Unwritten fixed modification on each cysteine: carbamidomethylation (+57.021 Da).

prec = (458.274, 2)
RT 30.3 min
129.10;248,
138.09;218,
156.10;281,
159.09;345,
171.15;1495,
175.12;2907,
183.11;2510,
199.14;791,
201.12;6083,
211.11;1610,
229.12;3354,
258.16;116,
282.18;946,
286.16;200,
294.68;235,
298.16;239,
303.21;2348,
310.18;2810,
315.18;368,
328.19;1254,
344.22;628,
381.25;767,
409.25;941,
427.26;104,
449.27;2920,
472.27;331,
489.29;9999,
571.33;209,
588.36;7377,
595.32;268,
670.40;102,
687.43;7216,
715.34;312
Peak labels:
175.12,y1 +R
303.21,y2 +K
489.29,y3 +W
588.36,y4 +V
294.68,y4²⁺
687.43,y5 +V
344.22,y5²⁺
229.12,b2 +EV
328.19,b3 +V
427.26,b4 +V
472.27,y3-NH3
571.33,y4-NH3
670.40,y5-NH3
211.11,b2-H2O
310.18,b3-H2O
409.25,b4-H2O
595.32,b5-H2O
201.12,a2
449.27,parent-H2O²⁺
171.15,internal VV-CO
199.14,internal VV
258.16,internal VW-CO
286.16,internal VW
315.18,internal WK
159.09,imm W
Possible peptides: {"EVVVWKR": "high, 99%"}
Formula: C43H70N12O10; Cleavages seen: 5 of 6; Source protein: Sorting nexin-15 (SNX15, Q9NRS6); Organism: Homo sapiens; Precursor neutral mass: 914.533 Da

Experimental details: Source organism: Homo sapiens. Peptides were generated by digestion with trypsin. Frag. method: HCD.